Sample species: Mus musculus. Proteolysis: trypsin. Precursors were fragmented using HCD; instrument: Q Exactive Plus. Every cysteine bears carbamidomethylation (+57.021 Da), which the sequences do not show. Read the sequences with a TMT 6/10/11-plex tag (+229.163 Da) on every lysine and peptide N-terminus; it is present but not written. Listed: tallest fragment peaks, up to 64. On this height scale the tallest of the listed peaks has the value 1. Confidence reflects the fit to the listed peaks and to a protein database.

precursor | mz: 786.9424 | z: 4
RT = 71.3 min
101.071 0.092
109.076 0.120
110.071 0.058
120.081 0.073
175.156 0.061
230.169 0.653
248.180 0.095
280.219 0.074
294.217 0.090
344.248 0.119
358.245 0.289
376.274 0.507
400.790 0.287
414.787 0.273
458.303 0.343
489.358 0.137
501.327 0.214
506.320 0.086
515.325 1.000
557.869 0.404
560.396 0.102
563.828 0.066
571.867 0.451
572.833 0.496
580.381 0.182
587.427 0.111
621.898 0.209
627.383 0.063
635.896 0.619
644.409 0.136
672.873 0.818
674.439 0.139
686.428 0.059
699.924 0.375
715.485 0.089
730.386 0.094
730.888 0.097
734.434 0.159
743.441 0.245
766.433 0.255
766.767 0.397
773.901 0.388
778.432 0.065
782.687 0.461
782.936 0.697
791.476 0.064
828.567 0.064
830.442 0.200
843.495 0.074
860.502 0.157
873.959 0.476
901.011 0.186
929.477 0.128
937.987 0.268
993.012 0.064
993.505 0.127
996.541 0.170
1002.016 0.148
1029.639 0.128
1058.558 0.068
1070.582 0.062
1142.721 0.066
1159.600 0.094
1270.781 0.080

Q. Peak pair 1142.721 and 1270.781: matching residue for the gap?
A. They sit 128.060 apart, and that matches glutamine (Q) (residue mass 128.059).

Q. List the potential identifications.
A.
  KQISNLQQSISDAEQRGENALK: firm

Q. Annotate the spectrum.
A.
mz,ion
101.071,Imm-Q
230.169,cleaved tag
294.217,b1(2+)
358.245,b2(2+)
376.274,y1
414.787,b3(2+)
458.303,b4(2+)
489.358,y2
506.320,b5-H2O(2+)
515.325,b5(2+)
560.396,y3
563.828,y8-H2O(2+)
571.867,b6(2+)
572.833,y8(2+)
587.427,b1
627.383,b7-NH3(2+)
635.896,b7(2+)
672.873,y10(2+)
674.439,y4
699.924,b8(2+)
715.485,b2
730.386,y11(2+)
730.888,y11(2+) M+1
734.434,b9-H2O(2+)
743.441,b9(2+)
773.901,y12(2+)
782.687,precursor-NH3(4+)
782.936,precursor-NH3(4+) M+1
791.476,b10-NH3(2+)
828.567,b3
830.442,y13(2+)
843.495,b11(2+)
860.502,y6
873.959,y14(2+)
901.011,b12(2+)
929.477,y15-NH3(2+)
937.987,y15(2+)
993.012,y16-H2O(2+)
993.505,y16-NH3(2+)
1002.016,y16(2+)
1029.639,b5
1058.558,y17(2+)
1142.721,b6
1270.781,b7

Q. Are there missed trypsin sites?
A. Cleavage did not occur after K1 and R16; the total is 2.

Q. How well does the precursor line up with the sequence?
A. Referenced to the computed m/z of 786.9450, the error is -3.2 ppm.

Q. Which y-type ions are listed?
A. y1, y2, y3, y4, y6, y8, y10, y11, y12, y13, y14, y15, y16 and y17.